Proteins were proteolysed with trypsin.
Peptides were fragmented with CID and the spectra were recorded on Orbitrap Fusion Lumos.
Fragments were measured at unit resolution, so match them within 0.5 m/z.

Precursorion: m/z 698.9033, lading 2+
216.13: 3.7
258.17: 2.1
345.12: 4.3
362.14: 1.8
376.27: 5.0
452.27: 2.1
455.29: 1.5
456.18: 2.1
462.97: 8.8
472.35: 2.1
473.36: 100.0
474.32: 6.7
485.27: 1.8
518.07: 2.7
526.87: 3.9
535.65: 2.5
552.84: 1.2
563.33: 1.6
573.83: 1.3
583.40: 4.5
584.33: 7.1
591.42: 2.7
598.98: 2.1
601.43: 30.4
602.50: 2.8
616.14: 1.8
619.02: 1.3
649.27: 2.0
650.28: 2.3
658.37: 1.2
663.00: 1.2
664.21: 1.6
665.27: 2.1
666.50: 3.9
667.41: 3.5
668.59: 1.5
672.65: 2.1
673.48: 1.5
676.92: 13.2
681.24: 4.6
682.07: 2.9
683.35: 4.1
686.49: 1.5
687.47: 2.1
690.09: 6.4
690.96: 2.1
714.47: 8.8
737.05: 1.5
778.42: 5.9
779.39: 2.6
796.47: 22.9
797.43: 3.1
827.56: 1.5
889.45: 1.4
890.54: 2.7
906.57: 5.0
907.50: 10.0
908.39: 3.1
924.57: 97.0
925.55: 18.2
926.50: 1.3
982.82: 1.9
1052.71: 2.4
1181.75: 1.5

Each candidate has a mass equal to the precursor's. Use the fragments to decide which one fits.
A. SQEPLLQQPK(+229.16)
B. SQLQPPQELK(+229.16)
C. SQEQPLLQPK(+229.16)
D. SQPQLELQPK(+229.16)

C

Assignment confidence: secure, 99%
Assignments: 216.13 [b2+], 345.12 [b3+], 376.27 [y1+], 456.18 [b4-NH3+], 462.97 [y6++], 473.36 [y2+], 474.32 [y2+ M+1], 526.87 [y7++], 583.40 [y3-H2O+], 584.33 [y3-NH3+], 591.42 [y8++], 601.43 [y3+], 602.50 [y3+ M+1], 665.27 [b6-H2O+], 683.35 [b6+], 690.09 [precursor-H2O++], 714.47 [y4+], 778.42 [b7-H2O+], 796.47 [b7+], 797.43 [b7+ M+1], 907.50 [b8-NH3+], 908.39 [b8-NH3+ M+1], 924.57 [y6+], 925.55 [y6+ M+1], 1052.71 [y7+]